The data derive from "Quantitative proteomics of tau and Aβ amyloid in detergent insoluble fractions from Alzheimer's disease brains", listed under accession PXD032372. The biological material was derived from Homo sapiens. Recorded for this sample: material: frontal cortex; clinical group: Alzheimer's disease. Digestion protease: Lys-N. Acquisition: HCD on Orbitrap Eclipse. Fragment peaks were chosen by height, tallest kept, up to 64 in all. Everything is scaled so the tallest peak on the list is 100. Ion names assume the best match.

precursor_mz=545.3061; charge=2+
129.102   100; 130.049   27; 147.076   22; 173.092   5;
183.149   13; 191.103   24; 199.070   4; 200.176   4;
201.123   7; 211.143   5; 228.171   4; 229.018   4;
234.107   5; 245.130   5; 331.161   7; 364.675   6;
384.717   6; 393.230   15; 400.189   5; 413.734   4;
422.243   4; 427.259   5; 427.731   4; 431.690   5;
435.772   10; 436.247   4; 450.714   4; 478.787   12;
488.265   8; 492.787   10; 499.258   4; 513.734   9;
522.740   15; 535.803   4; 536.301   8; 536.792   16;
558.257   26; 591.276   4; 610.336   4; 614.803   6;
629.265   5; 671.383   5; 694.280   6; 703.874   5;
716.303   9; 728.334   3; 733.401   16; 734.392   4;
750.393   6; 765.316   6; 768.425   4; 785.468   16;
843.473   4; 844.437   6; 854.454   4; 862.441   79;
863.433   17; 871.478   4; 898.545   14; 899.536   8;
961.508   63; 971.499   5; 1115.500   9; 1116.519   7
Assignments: {"y6": 733.40, "y7": 862.44, "y8": 961.51, "b2": 228.17, "b7": 871.48, "b7(2+)": 436.25, "b8(2+)": 492.79, "y2-H2O": 201.12, "y7-H2O": 844.44, "b2-NH3": 211.14, "b5-NH3": 610.34, "b7-NH3": 854.45, "b7-NH3(2+)": 427.73, "a2": 200.18, "prec-H2O(2+)": 536.30, "prec-NH3(2+)": 536.79}
Potential peptides:
#1 KVENRPFLS, 99%
Modifications: none; Elemental formula: C49H80N14O14; Cleavages seen: 5 of 8; Source protein: Neurotrimin (NTM, Q9P121); Location: 270-278; Residues the ladder does not order: N4-F7
Likely also present: KSDPYHATSGALSPAKDC(+57.02)GSQ [z=4] - y1 147.08, y2 234.11, b3 331.16, b5 591.28, y6 694.28, b6 728.33, y7 765.32